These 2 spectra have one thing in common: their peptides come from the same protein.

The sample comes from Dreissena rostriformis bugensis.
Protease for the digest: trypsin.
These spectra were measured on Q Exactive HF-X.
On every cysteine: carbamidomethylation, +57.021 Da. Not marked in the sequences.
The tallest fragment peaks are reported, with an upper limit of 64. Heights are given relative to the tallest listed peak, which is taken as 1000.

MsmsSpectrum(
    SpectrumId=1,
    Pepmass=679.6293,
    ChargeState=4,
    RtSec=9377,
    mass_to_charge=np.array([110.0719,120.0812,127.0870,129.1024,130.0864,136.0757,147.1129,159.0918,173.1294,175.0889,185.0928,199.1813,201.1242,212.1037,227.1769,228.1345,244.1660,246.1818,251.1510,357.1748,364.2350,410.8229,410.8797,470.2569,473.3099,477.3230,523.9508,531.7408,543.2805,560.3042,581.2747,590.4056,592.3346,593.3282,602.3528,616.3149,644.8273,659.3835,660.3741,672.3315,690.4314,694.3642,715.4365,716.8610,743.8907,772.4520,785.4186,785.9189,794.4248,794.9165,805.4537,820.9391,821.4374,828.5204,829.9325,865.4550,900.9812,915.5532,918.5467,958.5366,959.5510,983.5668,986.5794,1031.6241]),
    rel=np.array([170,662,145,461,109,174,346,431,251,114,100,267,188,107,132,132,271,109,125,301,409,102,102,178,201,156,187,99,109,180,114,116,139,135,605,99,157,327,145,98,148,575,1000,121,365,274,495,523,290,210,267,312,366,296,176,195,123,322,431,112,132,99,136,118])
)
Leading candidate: IIHLLNDQHM[Oxidation]GVVTAAASLIENLVK
Estimated confidence: confident
Identified fragments: 147.1129 is y1; 246.1818 is y2; 473.3099 is y4; 602.3528 is y5; 715.4365 is y6; 828.5204 is y7; 915.5532 is y8; 986.5794 is y9; 227.1769 is b2; 364.2350 is b3; 477.3230 is b4; 590.4056 is b5; 616.3149 is b10++; 644.8273 is b11++; 694.3642 is b12++; 743.8907 is b13++; 794.4248 is b14++; 829.9325 is b15++; 865.4550 is b16++; 900.9812 is b17++; 129.1024 is y1-H2O; 130.0864 is y1-NH3; 785.4186 is b14-H2O++; 785.9189 is b14-NH3++; 820.9391 is b15-H2O++; 821.4374 is b15-NH3++; 199.1813 is a2; 173.1294 is internal VT-CO; 201.1242 is internal VT; 228.1345 is internal LN; 251.1510 is internal IH; 357.1748 is internal IEN; 110.0719 is imm(H)

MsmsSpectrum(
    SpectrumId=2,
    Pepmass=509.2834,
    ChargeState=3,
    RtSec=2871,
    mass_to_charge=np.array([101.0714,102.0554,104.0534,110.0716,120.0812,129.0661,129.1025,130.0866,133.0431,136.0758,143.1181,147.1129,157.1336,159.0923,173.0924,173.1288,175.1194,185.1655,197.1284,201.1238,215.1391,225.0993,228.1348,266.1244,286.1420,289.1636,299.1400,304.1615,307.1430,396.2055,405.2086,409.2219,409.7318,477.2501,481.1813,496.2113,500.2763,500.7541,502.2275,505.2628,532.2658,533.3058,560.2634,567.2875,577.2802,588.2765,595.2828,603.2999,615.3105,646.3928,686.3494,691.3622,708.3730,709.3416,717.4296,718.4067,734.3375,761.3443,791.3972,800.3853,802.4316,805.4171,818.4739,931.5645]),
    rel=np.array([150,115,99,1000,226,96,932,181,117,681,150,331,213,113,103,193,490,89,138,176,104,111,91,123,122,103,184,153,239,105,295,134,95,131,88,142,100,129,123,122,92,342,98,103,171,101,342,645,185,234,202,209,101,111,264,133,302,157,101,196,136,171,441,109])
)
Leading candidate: HQETVITALKTER
Estimated confidence: confident
Identified fragments: 175.1194 is y1; 304.1615 is y2; 405.2086 is y3; 533.3058 is y4; 646.3928 is y5; 717.4296 is y6; 818.4739 is y7; 931.5645 is y8; 266.1244 is b2; 496.2113 is b4; 595.2828 is b5; 708.3730 is b6; 577.2802 is b5-H2O; 791.3972 is b7-H2O; 396.2055 is b7-H2O++; 567.2875 is a5; 101.0714 is imm(Q); 102.0554 is imm(E); 110.0716 is imm(H)

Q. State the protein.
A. AP-2 complex subunit alpha (DPMN_008037, A0A9D4MXL7, Dreissena polymorpha).

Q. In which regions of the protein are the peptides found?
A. IIHLLNDQHMGVVTAAASLIENLVK (191-215), HQETVITALKTER (368-380).

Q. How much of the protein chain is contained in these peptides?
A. That is 38 of 903 residues, so 4%.